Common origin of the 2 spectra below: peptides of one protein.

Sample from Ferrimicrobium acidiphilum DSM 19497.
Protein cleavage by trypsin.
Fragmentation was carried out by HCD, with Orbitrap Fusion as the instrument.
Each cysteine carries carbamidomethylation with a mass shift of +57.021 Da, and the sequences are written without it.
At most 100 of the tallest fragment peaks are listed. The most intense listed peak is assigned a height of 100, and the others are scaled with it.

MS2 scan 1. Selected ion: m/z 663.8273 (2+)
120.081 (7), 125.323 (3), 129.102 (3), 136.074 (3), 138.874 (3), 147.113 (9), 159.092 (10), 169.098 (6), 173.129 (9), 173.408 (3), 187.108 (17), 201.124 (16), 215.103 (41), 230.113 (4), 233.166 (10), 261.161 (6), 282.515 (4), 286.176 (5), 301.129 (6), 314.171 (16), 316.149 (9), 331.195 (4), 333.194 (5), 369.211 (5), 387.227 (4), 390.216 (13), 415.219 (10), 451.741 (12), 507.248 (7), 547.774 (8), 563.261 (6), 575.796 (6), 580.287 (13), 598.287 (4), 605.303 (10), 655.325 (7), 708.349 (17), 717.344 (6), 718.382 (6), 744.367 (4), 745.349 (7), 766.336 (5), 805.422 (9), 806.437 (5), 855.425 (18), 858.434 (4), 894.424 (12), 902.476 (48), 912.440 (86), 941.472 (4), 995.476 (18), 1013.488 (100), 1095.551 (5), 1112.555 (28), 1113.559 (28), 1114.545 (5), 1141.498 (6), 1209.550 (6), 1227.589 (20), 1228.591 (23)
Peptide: VDVTGFQW[+3.9949]GWK
Posterior probability: 90%
Peak identities: 1013.488 -> y8, 912.440 -> y7, 215.103 -> b2, 1113.559 -> y9+i, 1112.555 -> y9, 1228.591 -> y10+i, 1227.589 -> y10, 995.476 -> y8-18, 855.425 -> y6, 708.349 -> y5, 187.108 -> a2, 201.124 -> internal-VT, 314.171 -> b3, 580.287 -> y4, 390.216 -> y3, 159.092 -> imm W, 415.219 -> b4, 173.129 -> internal-VT-28, 147.113 -> y1, 316.149 -> internal-DVT, 547.774 -> y9-18^2, 120.081 -> imm F, 507.248 -> y8^2, 563.261 -> y4-17, 286.176 -> a3, 333.194 -> y2, 387.227 -> a4, 129.102 -> y1-18

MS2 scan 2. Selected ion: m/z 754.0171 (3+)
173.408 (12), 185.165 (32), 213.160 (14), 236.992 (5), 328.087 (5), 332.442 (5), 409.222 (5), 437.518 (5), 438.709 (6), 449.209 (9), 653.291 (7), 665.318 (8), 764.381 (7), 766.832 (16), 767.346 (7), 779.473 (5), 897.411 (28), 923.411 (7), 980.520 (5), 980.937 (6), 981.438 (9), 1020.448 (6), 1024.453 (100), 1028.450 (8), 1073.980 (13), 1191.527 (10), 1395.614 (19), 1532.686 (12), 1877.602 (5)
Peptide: LVSN[+0.9840]DVVHGFYMPEFDFSR
Posterior probability: 98%
Peak identities: 1024.453 -> y17^2, 185.165 -> a2, 897.411 -> y7, 1395.614 -> y11, 766.832 -> y12^2, 213.160 -> b2, 1073.980 -> y18^2, 1532.686 -> y12, 1191.527 -> y9, 981.438 -> y16^2+i, 449.209 -> y7^2, 1028.450 -> y8, 923.411 -> y15^2, 980.937 -> y16^2, 409.222 -> y3

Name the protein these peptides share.
Cytochrome c oxidase subunit 2 (ctaC1, A0A0D8FYN9).

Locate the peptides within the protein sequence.
VDVTGFQWGWK (140-150), LVSNDVVHGFYMPEFDFSR (183-201).

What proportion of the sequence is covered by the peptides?
12% (30 of 258 residues).